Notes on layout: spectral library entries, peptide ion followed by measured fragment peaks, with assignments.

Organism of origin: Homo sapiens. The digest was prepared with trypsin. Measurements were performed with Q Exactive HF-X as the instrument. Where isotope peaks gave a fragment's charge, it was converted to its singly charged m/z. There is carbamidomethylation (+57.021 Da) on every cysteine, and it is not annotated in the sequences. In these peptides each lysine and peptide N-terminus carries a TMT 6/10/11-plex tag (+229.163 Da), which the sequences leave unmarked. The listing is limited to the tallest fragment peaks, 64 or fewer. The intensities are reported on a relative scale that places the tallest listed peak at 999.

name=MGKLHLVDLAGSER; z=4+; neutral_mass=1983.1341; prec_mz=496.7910
102.055  15 = E immonium
110.071  477 = H immonium
112.087  14 = R-NH3 immonium
115.087  13
116.071  28
120.081  22
136.076  13
158.093  32 = y1-NH3
173.150  15
175.119  162 = y1
185.165  40
201.124  39 = int DL-CO
214.603  26
217.083  17 = int SE
223.156  17 = int LH-CO
229.119  24 = int DL
230.171  130 = tag ion
251.151  15 = int LH
256.093  14
269.125  22
280.221  13
287.136  25 = y2-NH3
304.162  16 = y2
327.131  17
328.188  23 = int LVD
356.157  14
361.211  14 = b1
374.168  17 = y3-NH3
376.276  41
391.194  18 = y3
396.762  22
413.179  15
430.292  17
431.189  44 = y4-NH3
435.260  16
444.289  21
448.216  154 = y4
471.315  12
473.330  47
502.226  30 = y5-NH3
519.253  194 = y5
572.363  13
618.365  18
632.338  175 = y6
705.462  13
747.365  182 = y7
747.497  80 = a3
775.491  345 = b3
840.513  17
843.524  19
846.435  66 = y8
860.581  462 = a4
868.510  23
888.576  999 = b4
941.578  17
959.519  13 = y9
981.645  75
997.640  629 = a5
1025.635  933 = b5
1043.630  29
1110.724  53 = a6
1138.720  84 = b6
1237.794  18 = b7
1352.815  186 = b8
$$$$
Reliability: confident, 99%